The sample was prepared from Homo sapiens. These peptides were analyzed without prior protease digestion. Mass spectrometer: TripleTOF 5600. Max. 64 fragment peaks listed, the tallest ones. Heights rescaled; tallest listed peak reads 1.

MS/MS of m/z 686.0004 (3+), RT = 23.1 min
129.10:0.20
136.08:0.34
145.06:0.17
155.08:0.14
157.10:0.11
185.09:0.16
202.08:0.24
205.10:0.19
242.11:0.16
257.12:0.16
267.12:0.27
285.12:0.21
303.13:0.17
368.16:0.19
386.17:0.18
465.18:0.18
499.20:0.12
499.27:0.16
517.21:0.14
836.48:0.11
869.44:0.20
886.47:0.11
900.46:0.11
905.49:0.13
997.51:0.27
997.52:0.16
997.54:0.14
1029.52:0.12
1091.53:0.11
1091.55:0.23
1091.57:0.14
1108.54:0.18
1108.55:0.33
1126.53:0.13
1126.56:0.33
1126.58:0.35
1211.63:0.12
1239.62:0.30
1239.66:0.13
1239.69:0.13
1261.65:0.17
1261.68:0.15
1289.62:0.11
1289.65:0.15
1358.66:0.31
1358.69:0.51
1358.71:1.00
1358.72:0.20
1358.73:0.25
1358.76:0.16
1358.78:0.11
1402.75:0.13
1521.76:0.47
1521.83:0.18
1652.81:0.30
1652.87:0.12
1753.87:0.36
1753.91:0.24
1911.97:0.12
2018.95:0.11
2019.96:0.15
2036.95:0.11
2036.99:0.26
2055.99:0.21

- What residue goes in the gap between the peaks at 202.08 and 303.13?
  The match is threonine (T): gap 101.05, residue mass 101.05.

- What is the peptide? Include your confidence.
  SGGTTMYPGIADRMQKEIT - 99%

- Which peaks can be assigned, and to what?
  1358.71 y12+; 1521.76 y13+; 1753.87 y15+; 136.08 Imm-Y; 1652.81 y14+; 202.08 b3+; 1091.55 y9+; 285.12 b4-H2O+; 2055.99 precursor+; 386.17 b5-H2O+; 303.13 b4+; 1261.65 y11+; 145.06 b2+; 517.21 b6-H2O+; 905.49 y7+; 1911.97 y17+; 1289.62 b13-H2O+

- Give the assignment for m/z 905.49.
  m/z 905.49, ion y7+, the last 7 residues (RMQKEIT), charge 1+.

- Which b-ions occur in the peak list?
  b2, b3 and b4.

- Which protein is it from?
  Actin, cytoplasmic 2 (ACTG1, P63261), residues 300 to 318; number of other genes with the same peptide: 5.

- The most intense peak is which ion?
  m/z 1358.71, ion y12+, the last 12 residues (PGIADRMQKEIT), charge 1+.